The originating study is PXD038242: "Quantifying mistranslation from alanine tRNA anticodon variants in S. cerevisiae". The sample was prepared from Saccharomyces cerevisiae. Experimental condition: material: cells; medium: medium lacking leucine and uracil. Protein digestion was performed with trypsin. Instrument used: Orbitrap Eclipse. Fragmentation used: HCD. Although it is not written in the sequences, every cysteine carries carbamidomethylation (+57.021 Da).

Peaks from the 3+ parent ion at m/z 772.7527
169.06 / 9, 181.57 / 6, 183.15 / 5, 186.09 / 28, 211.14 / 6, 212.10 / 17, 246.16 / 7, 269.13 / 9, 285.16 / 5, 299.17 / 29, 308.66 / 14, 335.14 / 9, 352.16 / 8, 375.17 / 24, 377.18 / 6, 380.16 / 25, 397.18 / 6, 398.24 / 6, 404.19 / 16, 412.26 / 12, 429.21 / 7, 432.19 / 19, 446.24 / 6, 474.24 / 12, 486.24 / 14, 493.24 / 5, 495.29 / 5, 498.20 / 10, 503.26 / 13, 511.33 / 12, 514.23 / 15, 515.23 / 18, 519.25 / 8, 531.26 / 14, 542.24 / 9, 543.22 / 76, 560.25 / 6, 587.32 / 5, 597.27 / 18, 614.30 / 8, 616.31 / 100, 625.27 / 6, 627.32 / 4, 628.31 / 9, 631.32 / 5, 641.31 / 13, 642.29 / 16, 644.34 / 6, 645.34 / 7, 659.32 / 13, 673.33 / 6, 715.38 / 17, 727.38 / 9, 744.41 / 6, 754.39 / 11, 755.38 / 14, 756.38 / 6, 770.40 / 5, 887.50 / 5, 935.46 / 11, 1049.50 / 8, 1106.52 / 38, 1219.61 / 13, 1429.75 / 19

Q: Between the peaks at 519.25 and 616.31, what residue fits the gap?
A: A difference of 97.06 is observed; it matches proline (P), residue mass 97.05.

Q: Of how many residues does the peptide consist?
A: 22 amino acid residues.

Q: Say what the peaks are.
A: y2 (246.16), y5 (519.25), y6 (616.31), y6(2+) (308.66), y7 (715.38), y9 (935.46), y10 (1049.50), y11 (1106.52), y12 (1219.61), y14 (1429.75), b2 (186.09), b3 (299.17), b4 (412.26), b5 (511.33), b8 (887.50), y8-H2O (754.39), y15-H2O(2+) (770.40), b2-NH3 (169.06), PL-CO internal (183.15), PL internal (211.14), IGN internal (285.16), GNY internal (335.14), FTQ internal (377.18), LIGN internal (398.24), FTQP internal (474.24), PLIGN internal (495.29)

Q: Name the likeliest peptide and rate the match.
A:
1) GQILVFTQPLIGNYGVPSGEAR (0.99)

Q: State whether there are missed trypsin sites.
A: Zero.

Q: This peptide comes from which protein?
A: Carbamoyl phosphate synthase arginine-specific small chain (CPA1, P07258), residues 53 to 74.

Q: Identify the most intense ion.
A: m/z 616.31 is labelled y6, which refers to the last 6 residues (PSGEAR), charge 1+.

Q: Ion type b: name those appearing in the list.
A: b2, b3, b4, b5 and b8.